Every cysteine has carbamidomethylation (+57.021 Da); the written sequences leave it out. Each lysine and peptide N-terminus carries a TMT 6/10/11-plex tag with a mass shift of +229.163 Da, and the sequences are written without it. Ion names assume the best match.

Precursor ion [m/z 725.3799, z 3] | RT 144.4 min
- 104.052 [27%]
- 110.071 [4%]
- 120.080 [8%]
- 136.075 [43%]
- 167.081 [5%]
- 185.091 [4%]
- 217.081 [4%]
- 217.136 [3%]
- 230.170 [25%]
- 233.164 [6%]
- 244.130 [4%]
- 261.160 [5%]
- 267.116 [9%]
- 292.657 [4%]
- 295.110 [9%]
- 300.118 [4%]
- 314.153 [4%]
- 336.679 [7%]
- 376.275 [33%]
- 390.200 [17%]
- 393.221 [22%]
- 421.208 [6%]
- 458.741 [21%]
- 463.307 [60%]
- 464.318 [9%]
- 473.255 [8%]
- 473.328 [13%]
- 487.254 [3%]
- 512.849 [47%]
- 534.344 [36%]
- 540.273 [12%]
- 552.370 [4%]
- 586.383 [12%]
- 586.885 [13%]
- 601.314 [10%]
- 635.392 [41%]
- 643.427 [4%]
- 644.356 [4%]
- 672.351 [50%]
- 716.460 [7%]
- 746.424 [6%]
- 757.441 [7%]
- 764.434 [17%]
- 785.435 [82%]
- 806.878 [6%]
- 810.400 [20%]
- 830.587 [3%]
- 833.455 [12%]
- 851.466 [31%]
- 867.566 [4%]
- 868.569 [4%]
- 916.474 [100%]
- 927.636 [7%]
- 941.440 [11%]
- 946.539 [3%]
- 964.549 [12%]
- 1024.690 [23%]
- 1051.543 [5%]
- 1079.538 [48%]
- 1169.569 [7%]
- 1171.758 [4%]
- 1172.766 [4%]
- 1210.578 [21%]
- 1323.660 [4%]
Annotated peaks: 104.05 is M immonium; 136.08 is Y immonium; 217.08 is SE internal; 230.17 is cleaved tag; 267.12 is MY-CO internal; 295.11 is MY internal; 376.28 is y1; 463.31 is y2; 473.26 is b2; 534.34 is y3; 601.31 is b3; 635.39 is y4; 644.36 is a4; 672.35 is b4; 746.42 is y5-H2O; 757.44 is a5; 764.43 is y5; 785.44 is b5; 833.46 is y6-H2O; 851.47 is y6; 916.47 is b6; 946.54 is y7-H2O; 964.55 is y7; 1051.54 is a7; 1079.54 is b7; 1210.58 is b8; 1323.66 is b9
Candidate sequences:
- QDQAIMYMLSETASK (99%)
Modified residues: only the fixed ones | Intensity explained: 68% | Backbone bonds with an ion: 13 of 14 | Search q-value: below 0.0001 | Taxon: Felis catus | Measured neutral mass: 2173.118 Da | Residues the ladder does not order: Q1-D2

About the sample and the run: The analysed material came from Felis catus. Sample conditions: material: kidney medulla. Proteins were cut into peptides with trypsin. Measured on Orbitrap Fusion Lumos.